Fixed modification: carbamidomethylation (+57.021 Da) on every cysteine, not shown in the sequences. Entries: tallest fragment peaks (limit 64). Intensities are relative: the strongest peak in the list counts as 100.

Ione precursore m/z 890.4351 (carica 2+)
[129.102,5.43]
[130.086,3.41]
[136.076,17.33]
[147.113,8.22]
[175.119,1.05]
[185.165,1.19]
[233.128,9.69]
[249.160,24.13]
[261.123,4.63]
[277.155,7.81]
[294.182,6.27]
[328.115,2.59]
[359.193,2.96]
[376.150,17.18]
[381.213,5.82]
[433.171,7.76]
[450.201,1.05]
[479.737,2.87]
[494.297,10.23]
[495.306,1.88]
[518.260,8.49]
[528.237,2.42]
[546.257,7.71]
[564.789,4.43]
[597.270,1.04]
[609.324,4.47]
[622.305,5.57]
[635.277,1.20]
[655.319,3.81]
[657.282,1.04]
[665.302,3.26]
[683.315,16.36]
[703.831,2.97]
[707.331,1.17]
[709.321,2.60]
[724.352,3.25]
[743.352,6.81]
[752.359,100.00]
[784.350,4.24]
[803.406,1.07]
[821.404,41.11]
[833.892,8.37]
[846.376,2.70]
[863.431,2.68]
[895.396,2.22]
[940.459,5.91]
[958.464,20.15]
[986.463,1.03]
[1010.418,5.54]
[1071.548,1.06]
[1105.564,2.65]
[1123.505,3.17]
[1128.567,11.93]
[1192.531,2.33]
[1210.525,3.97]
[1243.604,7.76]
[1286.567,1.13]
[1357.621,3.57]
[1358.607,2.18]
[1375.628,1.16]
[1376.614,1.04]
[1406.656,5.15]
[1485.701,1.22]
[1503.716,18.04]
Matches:
1) LYPYDGIHPDDLSFK | 0.99
Protein match: Tyrosine-protein kinase Lyn (LYN, P07948) | Species: Homo sapiens
Annotation: {"752.359": "y13(2+)", "821.404": "y7", "249.160": "a2", "958.464": "y8", "1503.716": "y13", "136.076": "Y immonium", "376.150": "int. PYD", "683.315": "int. PYDGIH", "1128.567": "y10", "494.297": "y4", "233.128": "int. YP-28", "833.892": "y14(2+)", "147.113": "y1", "277.155": "b2", "1243.604": "y11", "433.171": "int. PYDG", "546.257": "int. PYDGI", "743.352": "y13-18(2+)", "294.182": "y2", "940.459": "y8-18", "381.213": "y3", "622.305": "y11(2+)", "129.102": "y1-18", "1406.656": "y12", "261.123": "int. YP", "609.324": "y5", "564.789": "y10(2+)", "130.086": "y1-17", "724.352": "y6", "703.831": "y12(2+)", "479.737": "y8(2+)", "709.321": "b6", "328.115": "int. PDD", "1485.701": "y13-18", "707.331": "y6-17", "1286.567": "b11", "1071.548": "y9"}

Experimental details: This one is from Homo sapiens. Ion dissociation was performed by HCD.